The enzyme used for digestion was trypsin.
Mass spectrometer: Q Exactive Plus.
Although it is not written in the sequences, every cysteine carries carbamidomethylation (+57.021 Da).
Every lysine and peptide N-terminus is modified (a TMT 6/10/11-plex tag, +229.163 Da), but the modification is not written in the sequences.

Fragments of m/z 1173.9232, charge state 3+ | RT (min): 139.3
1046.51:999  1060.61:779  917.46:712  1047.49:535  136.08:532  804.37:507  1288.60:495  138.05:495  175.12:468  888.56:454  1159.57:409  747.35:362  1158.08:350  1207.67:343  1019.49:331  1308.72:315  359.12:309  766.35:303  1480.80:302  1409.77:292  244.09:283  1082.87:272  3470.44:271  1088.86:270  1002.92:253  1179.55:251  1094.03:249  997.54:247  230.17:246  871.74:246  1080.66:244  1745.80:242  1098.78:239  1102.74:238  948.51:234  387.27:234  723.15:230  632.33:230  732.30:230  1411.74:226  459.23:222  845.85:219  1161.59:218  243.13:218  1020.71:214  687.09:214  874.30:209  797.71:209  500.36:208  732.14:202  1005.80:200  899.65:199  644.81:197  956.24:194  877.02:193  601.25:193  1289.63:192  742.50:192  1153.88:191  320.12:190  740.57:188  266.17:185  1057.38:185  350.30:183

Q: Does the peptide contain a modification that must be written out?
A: No reportable modification.

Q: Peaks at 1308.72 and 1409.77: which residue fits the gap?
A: Peak-to-peak difference 101.05; matches threonine (T), residue mass 101.05.

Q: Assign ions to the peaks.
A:
y1 +R 175.12
y3 +LV 387.27
y4 +L 500.36
y7 +FIQ 888.56
y9 +GD 1060.61
y10 +F 1207.67
y11 +T 1308.72
y12 +T 1409.77
y13 +A 1480.80
b3 +ELC 632.33
b4 +D 747.35
b5 +G 804.37
b6 +L 917.46
b7 +E 1046.51
b8 +L 1159.57
b13 1745.80
int(FGD) 320.12
int(NED) 359.12
imm Y 136.08
intact tag 230.17

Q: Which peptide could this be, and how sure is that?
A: ELCDGLELENEDVYMATTFGDFIQLLVR [90%]

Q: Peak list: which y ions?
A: y1, y3, y4, y7, y9, y10, y11, y12 and y13.

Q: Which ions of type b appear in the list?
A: b3, b4, b5, b6, b7, b8 and b13.

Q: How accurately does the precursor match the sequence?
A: m/z calculated: 1173.9123. Resulting error: +9.2 ppm.

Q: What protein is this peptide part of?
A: 10-formyltetrahydrofolate dehydrogenase (A0A8C0MTK8), residues 387 to 414 (shared; other genes: 8).